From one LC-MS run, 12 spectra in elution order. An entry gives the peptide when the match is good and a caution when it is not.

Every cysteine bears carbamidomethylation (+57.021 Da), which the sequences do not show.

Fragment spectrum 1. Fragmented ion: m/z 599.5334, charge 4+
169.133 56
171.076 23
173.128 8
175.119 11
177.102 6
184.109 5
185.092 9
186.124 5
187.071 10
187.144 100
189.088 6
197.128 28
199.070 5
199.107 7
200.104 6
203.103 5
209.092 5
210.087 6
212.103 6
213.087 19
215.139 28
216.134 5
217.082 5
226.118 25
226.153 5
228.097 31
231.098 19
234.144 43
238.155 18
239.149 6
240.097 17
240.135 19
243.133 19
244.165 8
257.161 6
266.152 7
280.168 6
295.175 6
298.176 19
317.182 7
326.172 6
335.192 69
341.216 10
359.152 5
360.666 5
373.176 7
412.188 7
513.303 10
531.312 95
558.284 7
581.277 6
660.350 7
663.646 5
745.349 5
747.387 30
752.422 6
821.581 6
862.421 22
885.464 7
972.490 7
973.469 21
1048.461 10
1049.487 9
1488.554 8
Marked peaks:
- 216.13: y2-H2O
- 228.10: b3-H2O
- 234.14: y2
- 298.18: int PVT
- 317.18: y3-H2O
- 326.17: int EPV
- 335.19: y3
- 513.30: y5-H2O
- 531.31: y5
- 660.35: y6
- 747.39: y7
- 862.42: y8
Candidates, best first: {"GSTIETEQKEDKGEDSEPVTSK as its M+1 isotope": "90%"}
Modified residues: none; Matched intensity: 35%; Order not shown by the fragments: G1-E14, P18-V19, S21-K22

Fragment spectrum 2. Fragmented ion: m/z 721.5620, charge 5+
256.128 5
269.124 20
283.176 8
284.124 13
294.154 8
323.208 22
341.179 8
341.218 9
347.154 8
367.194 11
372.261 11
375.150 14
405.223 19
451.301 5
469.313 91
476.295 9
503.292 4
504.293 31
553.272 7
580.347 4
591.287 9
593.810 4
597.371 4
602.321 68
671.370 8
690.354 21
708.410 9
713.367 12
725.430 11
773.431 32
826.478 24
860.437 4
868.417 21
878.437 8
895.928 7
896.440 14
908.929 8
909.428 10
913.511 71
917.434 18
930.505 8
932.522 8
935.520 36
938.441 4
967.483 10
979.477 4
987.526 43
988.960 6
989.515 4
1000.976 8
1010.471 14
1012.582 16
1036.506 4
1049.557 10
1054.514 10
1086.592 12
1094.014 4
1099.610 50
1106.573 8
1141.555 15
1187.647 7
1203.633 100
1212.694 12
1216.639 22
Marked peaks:
- 284.12: int GEP
- 294.15: int GHV
- 323.21: int PPK
- 347.15: a4
- 372.26: y3
- 375.15: b4
- 405.22: int PLGH
- 451.30: y4-H2O
- 469.31: y4
- 504.29: int PLGHV
- 580.35: y5-NH3
- 597.37: y5
- 708.41: y6-NH3
- 725.43: y6
- 826.48: y7
- 878.44: b9
- 913.51: y8
- 1012.58: y9
- 1099.61: y10
- 1212.69: y11
Candidates, best first: {"STGEPLGHVPARMETTHSFGN[Deamidated]PSISVSTQQPPKK": "80%", "STGEPLGHVPARMETTHSFGNPSISVSTQQPPKK as its M+1 isotope": "10%"}
Deamidation and a 13C precursor both add about 1 Da.

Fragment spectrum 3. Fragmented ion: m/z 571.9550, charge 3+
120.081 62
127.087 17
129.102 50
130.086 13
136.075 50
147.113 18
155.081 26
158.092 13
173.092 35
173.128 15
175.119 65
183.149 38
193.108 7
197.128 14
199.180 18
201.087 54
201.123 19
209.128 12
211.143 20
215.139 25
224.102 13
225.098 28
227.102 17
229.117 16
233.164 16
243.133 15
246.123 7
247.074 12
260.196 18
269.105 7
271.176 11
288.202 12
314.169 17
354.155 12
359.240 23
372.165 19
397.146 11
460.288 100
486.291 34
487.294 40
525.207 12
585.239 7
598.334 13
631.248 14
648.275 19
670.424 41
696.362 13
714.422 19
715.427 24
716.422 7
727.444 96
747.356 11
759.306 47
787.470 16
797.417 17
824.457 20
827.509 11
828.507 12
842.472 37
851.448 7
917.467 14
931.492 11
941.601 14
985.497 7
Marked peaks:
- 120.08: imm. F
- 158.09: y1-NH3
- 175.12: y1
- 271.18: y2-NH3
- 288.20: y2
- 354.16: b3-H2O
- 359.24: y3
- 372.17: b3
- 397.15: int HSGN[Deamidated]
- 460.29: y4
- 631.25: b6
- 670.42: y6
- 727.44: y7
- 759.31: b7
- 824.46: y8-H2O
- 842.47: y8
Candidates, best first: {"FSHSGN[Deamidated]QLDGPITALR": "95%"}
Modified residues: deamidation on N6; Matched intensity: 39%; Order not shown by the fragments: F1-H3, S4-N6, P11-I12

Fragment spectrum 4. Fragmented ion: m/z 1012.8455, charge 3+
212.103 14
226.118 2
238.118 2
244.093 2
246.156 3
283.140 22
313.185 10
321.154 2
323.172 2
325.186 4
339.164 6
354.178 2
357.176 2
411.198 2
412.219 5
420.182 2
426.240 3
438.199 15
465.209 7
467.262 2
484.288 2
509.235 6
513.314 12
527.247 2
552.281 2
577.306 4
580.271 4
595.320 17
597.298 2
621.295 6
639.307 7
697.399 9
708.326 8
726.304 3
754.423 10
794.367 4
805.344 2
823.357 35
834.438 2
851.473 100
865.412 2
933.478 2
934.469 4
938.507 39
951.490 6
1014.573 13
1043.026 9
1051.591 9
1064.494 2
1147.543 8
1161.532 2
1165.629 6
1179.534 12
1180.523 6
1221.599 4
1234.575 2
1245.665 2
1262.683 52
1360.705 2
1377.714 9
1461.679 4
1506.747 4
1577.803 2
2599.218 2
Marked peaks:
- 212.10: int PN
- 226.12: int QP
- 244.09: int QD
- 246.16: y2
- 283.14: int QPG
- 313.19: b3
- 323.17: int PPQ
- 325.19: int PNL
- 339.16: int SPGP
- 357.18: int PGTT
- 411.20: int QPGQ
- 412.22: int PNLS
- 426.24: y9²⁺
- 438.20: int PPQD
- 467.26: b5
- 509.24: int PPQDA
- 513.31: y5
- 577.31: b6-H2O
- 580.27: int PPQDAA
- 595.32: b6
- 697.40: y7
- 754.42: y8
- 851.47: y9
- 933.48: b10-H2O
- 934.47: b10-NH3
- 938.51: y10
- 951.49: b10
- 1043.03: y21²⁺
- 1051.59: y11
- 1165.63: y12
- 1245.67: y13-NH3
- 1262.68: y13
- 1377.71: y14
Candidates, best first: {"ALQPGQPGTTPPQDAAQDPNLSPGPSPAVAR as its M+1 isotope": "85%"}
Modified residues: none; Matched intensity: 72%; Order not shown by the fragments: A1-Q3, P4-G5, P7-T10, P11-Q17, P25-S26, P27-V29, A30-R31

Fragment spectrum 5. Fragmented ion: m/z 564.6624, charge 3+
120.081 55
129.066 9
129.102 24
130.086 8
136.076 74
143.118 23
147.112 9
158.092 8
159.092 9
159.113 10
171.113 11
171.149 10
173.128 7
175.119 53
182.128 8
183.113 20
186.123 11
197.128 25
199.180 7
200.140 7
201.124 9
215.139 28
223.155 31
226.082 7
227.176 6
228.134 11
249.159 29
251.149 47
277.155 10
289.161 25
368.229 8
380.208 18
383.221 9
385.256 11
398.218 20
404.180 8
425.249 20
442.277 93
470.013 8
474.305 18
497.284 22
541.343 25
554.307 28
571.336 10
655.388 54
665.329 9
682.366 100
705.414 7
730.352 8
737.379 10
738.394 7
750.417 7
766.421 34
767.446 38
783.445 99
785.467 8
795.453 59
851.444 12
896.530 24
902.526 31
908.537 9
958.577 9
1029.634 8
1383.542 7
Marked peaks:
- 120.08: imm. F
- 158.09: y1-NH3
- 175.12: y1
- 199.18: int LI-CO
- 223.16: a2
- 227.18: int LI
- 251.15: b2
- 368.23: y3-NH3
- 380.21: b3-H2O
- 385.26: y3
- 398.22: b3
- 425.25: y4-NH3
- 442.28: y4
- 497.28: b4
- 541.34: y5
- 554.31: b5
- 655.39: y6
- 682.37: b6
- 750.42: b14-NH3²⁺
- 766.42: y7-NH3
- 783.45: y7
- 795.45: b7
- 896.53: y8
- 908.54: b8
Candidates, best first: {"HLFVGQLIQNVGPIR as its M+1 isotope": "90%"}
Modified residues: none; Matched intensity: 59%; Order not shown by the fragments: H1-L2, P13-I14

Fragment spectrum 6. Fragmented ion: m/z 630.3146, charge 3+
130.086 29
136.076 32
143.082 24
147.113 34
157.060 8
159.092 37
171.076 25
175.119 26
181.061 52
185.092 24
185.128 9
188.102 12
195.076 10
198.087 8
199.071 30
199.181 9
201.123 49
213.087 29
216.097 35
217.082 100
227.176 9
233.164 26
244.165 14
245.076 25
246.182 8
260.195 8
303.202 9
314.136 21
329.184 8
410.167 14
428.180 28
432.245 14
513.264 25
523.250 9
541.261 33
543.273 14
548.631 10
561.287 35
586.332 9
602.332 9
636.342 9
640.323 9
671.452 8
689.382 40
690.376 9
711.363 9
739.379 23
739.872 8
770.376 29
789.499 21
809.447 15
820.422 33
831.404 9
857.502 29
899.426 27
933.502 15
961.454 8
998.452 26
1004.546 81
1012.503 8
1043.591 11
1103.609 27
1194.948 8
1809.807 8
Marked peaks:
- 130.09: y1-NH3
- 147.11: y1
- 217.08: a2
- 245.08: b2
- 246.18: y2
- 303.20: y3
- 314.14: a3
- 329.18: int TNL
- 428.18: int PDTN
- 432.25: y4
- 541.26: int PDTNL
- 543.27: y5-H2O
- 561.29: y5
- 689.38: y6
- 820.42: y7
- 933.50: y8
- 1004.55: y9
- 1103.61: y10
Candidates, best first: {"DEPDTNLVALMKEEGVK as its M+1 isotope": "60%", "DEPDTN[Deamidated]LVALMKEEGVK": "30%"}
Deamidation and a 13C precursor both add about 1 Da.

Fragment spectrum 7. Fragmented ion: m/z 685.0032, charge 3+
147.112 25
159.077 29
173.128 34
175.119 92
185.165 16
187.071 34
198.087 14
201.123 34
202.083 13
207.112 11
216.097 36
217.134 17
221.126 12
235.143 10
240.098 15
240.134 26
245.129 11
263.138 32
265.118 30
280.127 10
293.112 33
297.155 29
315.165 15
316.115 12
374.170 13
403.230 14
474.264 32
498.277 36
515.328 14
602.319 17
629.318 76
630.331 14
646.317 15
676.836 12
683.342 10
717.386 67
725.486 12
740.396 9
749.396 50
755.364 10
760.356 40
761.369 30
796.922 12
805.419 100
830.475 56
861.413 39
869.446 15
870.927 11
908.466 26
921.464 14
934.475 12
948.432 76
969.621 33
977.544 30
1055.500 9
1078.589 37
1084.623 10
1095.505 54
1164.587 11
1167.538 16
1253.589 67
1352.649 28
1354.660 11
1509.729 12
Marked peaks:
- 173.13: a2
- 175.12: y1
- 201.12: b2
- 297.16: b3-H2O
- 315.17: b3
- 498.28: y4
- 629.32: y5
- 676.84: y12²⁺
- 683.34: b7-NH3
- 760.36: y6
- 861.41: y7
- 869.45: b9-NH3
- 948.43: y8
- 1095.51: y9
- 1253.59: y11
- 1352.65: y12
Candidates, best first: {"LSNTQGVVSAFSTMMSVHR as its M+1 isotope": "85%"}
Modified residues: none; Matched intensity: 38%; Order not shown by the fragments: L1-S2, T4-V7, S9-A10, S16-H18

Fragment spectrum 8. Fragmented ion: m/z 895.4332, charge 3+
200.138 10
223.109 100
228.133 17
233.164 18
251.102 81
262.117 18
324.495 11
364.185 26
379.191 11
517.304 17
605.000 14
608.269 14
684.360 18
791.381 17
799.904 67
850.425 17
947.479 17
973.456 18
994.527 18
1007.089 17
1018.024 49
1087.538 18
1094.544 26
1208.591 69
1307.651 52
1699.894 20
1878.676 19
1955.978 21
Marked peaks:
- 200.14: int NI-CO
- 223.11: a2
- 228.13: int NI
- 251.10: b2
- 262.12: int FN
- 364.19: b3
- 517.30: y5
- 608.27: b5-NH3
- 791.38: y15-NH3²⁺
- 799.90: y15²⁺
- 850.43: y16²⁺
- 947.48: y9
- 973.46: y18²⁺
- 1094.54: y10
- 1208.59: y11
- 1307.65: y12
Candidates, best first: {"SYLFNIMDTPGHVNFSDEVTAGLR as its M+1 isotope": "90%"}
Modified residues: none; Matched intensity: 71%; Order not shown by the fragments: S1-Y2, F4-I6, M7-D8, P10-H12, S16-V19, T20-R24

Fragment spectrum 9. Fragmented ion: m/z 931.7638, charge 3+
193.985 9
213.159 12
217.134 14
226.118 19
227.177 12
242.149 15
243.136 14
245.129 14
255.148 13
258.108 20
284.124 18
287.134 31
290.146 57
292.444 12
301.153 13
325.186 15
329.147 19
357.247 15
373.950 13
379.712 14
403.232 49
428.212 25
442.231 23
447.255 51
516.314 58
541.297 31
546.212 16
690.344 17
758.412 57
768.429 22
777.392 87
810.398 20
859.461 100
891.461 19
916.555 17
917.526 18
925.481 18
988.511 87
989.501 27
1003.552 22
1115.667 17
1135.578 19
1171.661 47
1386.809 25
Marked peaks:
- 217.13: int PF-CO
- 227.18: int II
- 242.15: int QI
- 245.13: int PF
- 258.11: int EQ
- 290.15: y2
- 325.19: int INP
- 329.15: int AEQ
- 379.71: y6²⁺
- 403.23: y3
- 428.21: b4
- 442.23: int AEQI
- 516.31: y4
- 541.30: b5
- 758.41: y6
- 768.43: b7
- 859.46: y7
- 988.51: y8
- 1135.58: y9
Candidates, best first: {"VAEQIINPFGEDDDDFETNQLIDR": "90%"}
Modified residues: none; Matched intensity: 53%; Order not shown by the fragments: V1-Q4, I6-N7, P8-D15, N19-Q20, D23-R24

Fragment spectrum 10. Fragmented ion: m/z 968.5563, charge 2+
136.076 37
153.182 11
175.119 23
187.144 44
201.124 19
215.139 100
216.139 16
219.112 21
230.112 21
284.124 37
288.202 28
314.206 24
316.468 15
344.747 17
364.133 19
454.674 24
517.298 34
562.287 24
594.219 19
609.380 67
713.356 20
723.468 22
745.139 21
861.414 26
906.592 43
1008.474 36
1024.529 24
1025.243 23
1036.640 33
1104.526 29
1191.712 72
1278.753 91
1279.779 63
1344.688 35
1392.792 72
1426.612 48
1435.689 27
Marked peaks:
- 175.12: y1
- 187.14: a2
- 201.12: int VT
- 215.14: b2
- 230.11: int TQ
- 288.20: y2
- 314.21: b3
- 609.38: y5
- 906.59: y8
- 1191.71: y11
- 1278.75: y12
- 1392.79: y13
Candidates, best first: {"TLVTQNSGVEALIHAILR as its M+1 isotope": "90%"}
Modified residues: none; Matched intensity: 47%; Order not shown by the fragments: T1-L2, T4-Q5, G8-E10, A11-I13, H14-I16

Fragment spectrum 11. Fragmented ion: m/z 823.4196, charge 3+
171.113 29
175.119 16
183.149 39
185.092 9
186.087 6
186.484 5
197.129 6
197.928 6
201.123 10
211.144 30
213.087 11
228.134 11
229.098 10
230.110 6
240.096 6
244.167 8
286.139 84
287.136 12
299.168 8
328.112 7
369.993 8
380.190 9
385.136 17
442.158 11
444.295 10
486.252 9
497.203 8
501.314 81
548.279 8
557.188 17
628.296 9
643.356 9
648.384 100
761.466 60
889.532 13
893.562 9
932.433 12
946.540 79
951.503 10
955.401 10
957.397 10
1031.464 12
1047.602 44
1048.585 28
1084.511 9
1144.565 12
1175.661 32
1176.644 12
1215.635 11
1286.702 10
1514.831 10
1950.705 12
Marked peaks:
- 171.11: b2
- 175.12: y1
- 183.15: int PL-CO
- 185.09: int PD-CO
- 186.09: int GQ
- 211.14: int PL
- 213.09: int PD
- 228.13: int GGL
- 286.14: b3
- 287.14: int QTG
- 328.11: int PDD
- 385.14: int GPDD
- 444.30: y4
- 501.31: y5
- 628.30: b7
- 643.36: y12-H2O²⁺
- 648.38: y6
- 761.47: y7
- 889.53: y8
- 946.54: y9
- 955.40: b10
- 1047.60: y10
- 1175.66: y11
- 1286.70: y12-NH3
Candidates, best first: {"GLDLN[Deamidated]GGPDDPLQQTGQLFGGLVR": "99%"}
Modified residues: deamidation on N5; Matched intensity: 72%; Order not shown by the fragments: G1-L2, L4-G7, P8-D10, P11-Q13, G21-V23

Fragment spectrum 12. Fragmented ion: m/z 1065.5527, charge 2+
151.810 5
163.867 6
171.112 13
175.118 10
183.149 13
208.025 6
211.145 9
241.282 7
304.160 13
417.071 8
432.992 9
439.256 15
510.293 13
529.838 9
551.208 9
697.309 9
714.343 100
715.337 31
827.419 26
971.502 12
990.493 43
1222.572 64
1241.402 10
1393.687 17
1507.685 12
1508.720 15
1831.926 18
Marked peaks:
- 171.11: b2
- 175.12: y1
- 183.15: int PL-CO
- 211.15: int PL
- 304.16: y2
- 439.26: int PLLD
- 510.29: int PLLDA
- 697.31: y6-NH3
- 714.34: y6
- 827.42: y7
- 990.49: y8
- 1222.57: y10
- 1507.69: y13
Candidates, best first: {"GIQPLLDAVTMYLPSPEER as its M+1 isotope": "85%"}
Modified residues: none; Matched intensity: 67%; Order not shown by the fragments: G1-I2, Q3-L6, D7-V9, T10-M11, P14-E17

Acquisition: Sample source (organism): Homo sapiens. Cleavage enzyme: trypsin. The data were collected using HCD fragmentation.